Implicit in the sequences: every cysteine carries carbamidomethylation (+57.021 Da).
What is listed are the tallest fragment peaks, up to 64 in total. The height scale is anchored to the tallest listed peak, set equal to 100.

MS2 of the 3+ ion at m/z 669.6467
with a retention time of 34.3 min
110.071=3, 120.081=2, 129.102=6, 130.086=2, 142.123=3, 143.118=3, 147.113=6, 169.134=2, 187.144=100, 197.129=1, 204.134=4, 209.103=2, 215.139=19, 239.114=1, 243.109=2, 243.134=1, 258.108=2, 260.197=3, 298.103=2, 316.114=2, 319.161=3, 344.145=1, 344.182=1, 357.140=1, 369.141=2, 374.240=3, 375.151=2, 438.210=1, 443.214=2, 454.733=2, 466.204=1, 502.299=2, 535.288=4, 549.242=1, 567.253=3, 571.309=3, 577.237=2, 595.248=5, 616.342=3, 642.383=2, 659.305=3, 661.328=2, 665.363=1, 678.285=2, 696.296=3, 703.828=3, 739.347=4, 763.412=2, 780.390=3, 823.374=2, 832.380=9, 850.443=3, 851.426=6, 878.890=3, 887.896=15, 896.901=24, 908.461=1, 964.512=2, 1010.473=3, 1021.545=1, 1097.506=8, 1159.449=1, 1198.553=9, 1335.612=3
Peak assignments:
147.113 → y1
260.197 → y2
374.240 → y3
502.299 → y4
616.342 → y5
763.412 → y6
850.443 → y7
1010.473 → y8
1097.506 → y9
1198.553 → y10
1335.612 → y11
703.828 → y12^2
739.347 → y13^2
832.380 → y15^2
896.901 → y16^2
215.139 → b2
344.182 → b3
696.296 → b13^2
129.102 → y1-H2O
130.086 → y1-NH3
659.305 → y11-H2O^2
823.374 → y15-H2O^2
887.896 → y16-H2O^2
197.129 → b2-H2O
187.144 → a2
209.103 → internal-AH
239.114 → internal-HT
243.109 → internal-NQ
243.134 → internal-IE
258.108 → internal-GEA
298.103 → internal-EGE-H2O
316.114 → internal-EGE
110.071 → Imm-H
120.081 → Imm-F
Peptide call: TIEGEAAHTSCSFNQNIK
Confidence: very high, 99%
Chemical formula: C83H131N25O31S; Monoisotopic mass: 2005.9164 Da; Precursor error: +1.0 ppm; Matched intensity: 78%; Bonds covered: 15 of 17; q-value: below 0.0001; Order not shown by the fragments: T1-I2, G4-E5

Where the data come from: The study's record names Sulfurospirillum multivorans and Sulfurospirillum cavolei NBRC 109482. Recorded for this sample: material: cells; extract: crude extract, short SDS gel cleanup. Protease: trypsin. Spectra were recorded on Orbitrap Fusion using HCD fragmentation.